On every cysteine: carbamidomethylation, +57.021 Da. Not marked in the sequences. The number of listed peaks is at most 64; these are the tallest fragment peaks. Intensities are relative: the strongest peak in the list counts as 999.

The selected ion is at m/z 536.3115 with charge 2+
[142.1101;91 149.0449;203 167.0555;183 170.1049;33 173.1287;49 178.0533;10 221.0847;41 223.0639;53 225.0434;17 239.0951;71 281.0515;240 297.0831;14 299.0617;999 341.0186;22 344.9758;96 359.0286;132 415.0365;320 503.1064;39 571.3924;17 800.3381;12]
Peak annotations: y5 at 571.3924
Best match: QDGSIAVLLR
Conf.: about even

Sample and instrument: Protein digestion was performed with trypsin. Tandem mass spectra were obtained on Orbitrap Fusion. Fragment peaks have been charge-reduced to 1+ wherever their charge could be determined.